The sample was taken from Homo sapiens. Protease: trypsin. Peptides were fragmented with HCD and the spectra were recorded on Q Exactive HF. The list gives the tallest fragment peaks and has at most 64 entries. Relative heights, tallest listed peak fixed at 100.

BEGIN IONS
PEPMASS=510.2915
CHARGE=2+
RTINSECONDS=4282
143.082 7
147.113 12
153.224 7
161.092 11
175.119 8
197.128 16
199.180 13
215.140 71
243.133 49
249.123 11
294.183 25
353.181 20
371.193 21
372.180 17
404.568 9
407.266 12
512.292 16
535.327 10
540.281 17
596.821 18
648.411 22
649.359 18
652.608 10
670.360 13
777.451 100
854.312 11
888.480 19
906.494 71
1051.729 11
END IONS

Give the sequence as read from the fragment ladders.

The precursor has m/z 510.2915 and charge 2+, which gives a neutral mass of 1018.568 Da.

For the y series, read from the C-terminus and start from water plus a proton (19.018):
y1 147.113: +128.095 = K
y2 294.183: +147.070 = F
y3 407.266: +113.083 = L/I
y4 535.327: +128.061 = Q
y5 648.411: +113.084 = L/I
y6 777.451: +129.040 = E
y7 906.494: +129.043 = E
From the end of the y ladder to the whole peptide (MH+): 113.08 = L/I

Reading from the N-terminal end, the b series starts at a proton (1.007):
b2 243.133: +242.126 = a gap that fits E + L/I, or K + N (order open)
b3 372.180: +129.047 = E

Result: LEELQLFK, 1018.570 Da (calculated). The ladders do not distinguish L from I.

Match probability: 98%
Identified fragments: 147.113 (y1) | 215.140 (a2) | 243.133 (b2) | 294.183 (y2) | 353.181 (int(ELQ-18)) | 371.193 (int(ELQ)) | 372.180 (b3) | 407.266 (y3) | 535.327 (y4) | 648.411 (y5) | 777.451 (y6) | 888.480 (y7-18) | 906.494 (y7)